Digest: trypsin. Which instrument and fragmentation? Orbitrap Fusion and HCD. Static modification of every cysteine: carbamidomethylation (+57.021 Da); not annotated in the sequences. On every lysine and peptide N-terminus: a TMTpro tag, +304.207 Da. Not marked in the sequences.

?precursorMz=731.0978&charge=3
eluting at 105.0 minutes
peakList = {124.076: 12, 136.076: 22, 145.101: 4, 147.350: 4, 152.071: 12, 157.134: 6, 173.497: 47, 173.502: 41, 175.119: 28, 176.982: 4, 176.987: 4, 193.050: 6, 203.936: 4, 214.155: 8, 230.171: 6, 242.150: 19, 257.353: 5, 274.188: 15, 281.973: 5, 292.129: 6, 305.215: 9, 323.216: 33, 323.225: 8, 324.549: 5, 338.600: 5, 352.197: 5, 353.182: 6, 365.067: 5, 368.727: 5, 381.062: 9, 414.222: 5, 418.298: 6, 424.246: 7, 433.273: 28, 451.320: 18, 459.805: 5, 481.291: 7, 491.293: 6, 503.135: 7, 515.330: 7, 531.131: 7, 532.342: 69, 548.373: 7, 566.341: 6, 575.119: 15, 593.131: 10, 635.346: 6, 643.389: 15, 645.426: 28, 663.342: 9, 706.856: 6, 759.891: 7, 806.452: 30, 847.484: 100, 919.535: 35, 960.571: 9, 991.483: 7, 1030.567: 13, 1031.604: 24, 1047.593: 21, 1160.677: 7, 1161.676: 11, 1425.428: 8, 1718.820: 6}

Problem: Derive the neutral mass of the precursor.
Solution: 2190.272 Da, the result of (m/z minus 1.00728) times 3.

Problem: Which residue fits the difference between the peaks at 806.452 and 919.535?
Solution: Subtraction gives 113.083, which matches the residue mass of leucine or isoleucine (L/I) (113.084).

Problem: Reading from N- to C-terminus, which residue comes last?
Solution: Arginine [R].

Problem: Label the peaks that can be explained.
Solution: y1 (175.119) | y2 (274.188) | y4 (515.330) | y5 (643.389) | y6 (806.452) | y7 (919.535) | y8 (1047.593) | y9 (1160.677) | b1 (433.273) | b2 (532.342) | b3 (645.426) | b5 (847.484) | b6 (960.571) | b7 (1031.604) | y8-NH3 (1030.567) | int(IQ-CO) (214.155) | int(IQ) (242.150) | int(YQ) (292.129) | immonium Y (136.076) | tag ion (305.215)

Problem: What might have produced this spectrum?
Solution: QVLSDLAIQIYQQLVR
Conf.: firm

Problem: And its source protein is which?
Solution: Unconventional myosin-Va (Myo5a, Q9QYF3), residues 1573 to 1588.

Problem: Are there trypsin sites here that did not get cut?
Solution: None.

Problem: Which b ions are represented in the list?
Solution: b1, b2, b3, b5, b6 and b7.